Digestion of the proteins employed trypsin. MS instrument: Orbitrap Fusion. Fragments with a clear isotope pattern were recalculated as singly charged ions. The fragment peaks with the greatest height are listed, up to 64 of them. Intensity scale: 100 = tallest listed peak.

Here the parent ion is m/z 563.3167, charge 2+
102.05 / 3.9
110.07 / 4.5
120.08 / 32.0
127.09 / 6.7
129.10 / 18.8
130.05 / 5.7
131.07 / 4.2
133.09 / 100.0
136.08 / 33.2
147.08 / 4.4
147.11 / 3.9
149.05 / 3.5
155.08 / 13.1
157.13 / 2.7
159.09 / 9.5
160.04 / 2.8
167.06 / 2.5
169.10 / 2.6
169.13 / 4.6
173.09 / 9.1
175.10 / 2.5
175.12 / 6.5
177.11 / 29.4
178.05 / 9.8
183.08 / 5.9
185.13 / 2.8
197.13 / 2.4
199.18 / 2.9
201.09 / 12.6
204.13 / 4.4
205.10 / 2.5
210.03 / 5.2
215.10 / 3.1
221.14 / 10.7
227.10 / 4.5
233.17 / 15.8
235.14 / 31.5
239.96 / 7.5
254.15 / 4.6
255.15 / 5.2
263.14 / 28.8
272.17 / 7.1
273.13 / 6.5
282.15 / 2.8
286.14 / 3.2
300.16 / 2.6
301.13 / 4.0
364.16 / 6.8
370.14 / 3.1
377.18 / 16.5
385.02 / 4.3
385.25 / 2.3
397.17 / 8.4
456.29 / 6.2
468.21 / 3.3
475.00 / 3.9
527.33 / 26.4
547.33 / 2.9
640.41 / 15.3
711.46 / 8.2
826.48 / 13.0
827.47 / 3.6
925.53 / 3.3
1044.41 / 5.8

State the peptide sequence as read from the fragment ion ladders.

For the precursor at m/z 563.3167 in charge state 2+, the neutral mass is 1124.619 Da.

Starting from water plus a proton (19.018), the y series reads from the C-terminus:
y1 175.12: +156.10 = R
y2 272.17: +97.05 = P
y3 385.25: +113.08 = L/I
y4 456.29: +71.04 = A
y5 527.33: +71.04 = A
y6 640.41: +113.08 = L/I
y7 711.46: +71.05 = A
y8 826.48: +115.02 = D
y9 925.53: +99.05 = V
From the last y ion to the whole peptide (MH+): 200.10 = a gap that fits A + E, or L/I + S, or T + V (order open)

b series, read from the N-terminus, beginning at a proton (1.007):
b2 201.09: +200.08 = a gap that fits A + E (order open)
b3 300.16: +99.07 = V

Sequence with mass gaps: <gap 200.08>VDALAALPR. Mass does not tell L from I, so L stands for either.

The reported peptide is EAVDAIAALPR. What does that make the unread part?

200.08 Da is EA, whose residues add up to 200.080.
Whole peptide: calculated 1124.619 Da, measured 1124.619.

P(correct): 99%
Peak assignments: y5 (527.33), y6 (640.41), y8 (826.48), b2 (201.09), a2 (173.09), b4-H2O (397.17), y7 (711.46), y2 (272.17), y1 (175.12), y4 (456.29), b2-H2O (183.08), y2-NH3 (255.15), a1 (102.05), b5-H2O (468.21), y9 (925.53), int AVD (286.14), b3-H2O (282.15), b3 (300.16), y3 (385.25)